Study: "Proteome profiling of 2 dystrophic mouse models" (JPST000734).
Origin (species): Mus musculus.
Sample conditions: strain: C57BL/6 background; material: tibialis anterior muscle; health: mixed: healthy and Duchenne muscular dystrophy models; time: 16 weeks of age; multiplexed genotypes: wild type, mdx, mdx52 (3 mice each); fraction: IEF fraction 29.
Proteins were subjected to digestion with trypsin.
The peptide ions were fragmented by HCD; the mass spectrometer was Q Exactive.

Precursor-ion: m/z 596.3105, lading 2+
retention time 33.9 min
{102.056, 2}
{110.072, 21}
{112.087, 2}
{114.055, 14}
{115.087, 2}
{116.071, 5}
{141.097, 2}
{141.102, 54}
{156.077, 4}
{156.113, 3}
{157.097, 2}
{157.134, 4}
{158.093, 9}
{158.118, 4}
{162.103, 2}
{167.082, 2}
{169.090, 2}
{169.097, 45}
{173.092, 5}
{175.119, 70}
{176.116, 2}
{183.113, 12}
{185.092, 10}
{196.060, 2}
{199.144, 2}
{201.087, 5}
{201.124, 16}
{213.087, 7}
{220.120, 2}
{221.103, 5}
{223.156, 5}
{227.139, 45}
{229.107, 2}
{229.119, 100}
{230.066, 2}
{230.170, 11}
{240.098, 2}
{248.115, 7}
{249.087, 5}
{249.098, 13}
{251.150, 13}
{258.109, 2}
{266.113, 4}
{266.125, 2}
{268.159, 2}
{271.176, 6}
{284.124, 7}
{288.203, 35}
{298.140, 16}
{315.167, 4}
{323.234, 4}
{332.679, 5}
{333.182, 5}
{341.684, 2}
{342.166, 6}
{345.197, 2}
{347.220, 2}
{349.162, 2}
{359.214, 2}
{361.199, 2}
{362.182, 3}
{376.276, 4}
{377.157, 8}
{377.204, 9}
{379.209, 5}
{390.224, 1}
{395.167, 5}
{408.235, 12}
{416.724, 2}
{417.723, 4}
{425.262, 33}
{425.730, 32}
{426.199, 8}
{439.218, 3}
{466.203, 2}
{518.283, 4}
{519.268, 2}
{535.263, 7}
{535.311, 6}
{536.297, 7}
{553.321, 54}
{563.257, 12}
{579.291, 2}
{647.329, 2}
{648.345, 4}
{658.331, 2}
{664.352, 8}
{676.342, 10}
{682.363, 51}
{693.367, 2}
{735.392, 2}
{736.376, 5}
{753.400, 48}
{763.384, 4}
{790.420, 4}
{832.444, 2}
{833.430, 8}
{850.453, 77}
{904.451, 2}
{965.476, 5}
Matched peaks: int(LD) 229.119, y7 850.453, y1 175.119, int(PA-CO) 141.102, y4 553.321, y5 682.363, y6 753.400, int(PA) 169.097, b2 227.139, y2 288.203, y3 425.262, y7++ 425.730, immonium H 110.072, int(PAE) 298.140, int(LD-CO) 201.124, b1 114.055, int(HL) 251.150, int(PAEQH) 563.257, y3-NH3 408.235, int(DP-CO) 185.092, int(PAEQHL) 676.342, y6++ 377.204, y1-NH3 158.093, int(EQH-H2O) 377.157, int(PAEQ) 426.199, y7-NH3 833.430, y5-H2O 664.352, int(DPA) 284.124, int(DP) 213.087, y4-NH3 536.297, y4-H2O 535.311, b3 342.166, y2-NH3 271.176, int(AE) 201.087, int(QHL) 379.209, y8 965.476, int(EQH) 395.167, y6-NH3 736.376, int(HL-CO) 223.156, int(AE-CO) 173.092, y5-H2O++ 332.679, b4 439.218, int(EQ) 258.109, y7-H2O++ 416.724, int(QH) 266.125, int(EQ-H2O) 240.098, immonium E 102.056, int(AEQH) 466.203, immonium R-NH3 112.087, y6-H2O 735.392, y5++ 341.684, a2 199.144, y7-H2O 832.444
Proposed peptide: (ac)-ALDPAEQHLR (99%)
Calculated mass: 1190.6044 Da; Error: +1.7 ppm; Explained intensity: 84%; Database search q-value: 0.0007; From protein: COX assembly mitochondrial protein homolog (Cmc1, Q9CPZ8); Position in protein: 2-11; Taxon: Mus musculus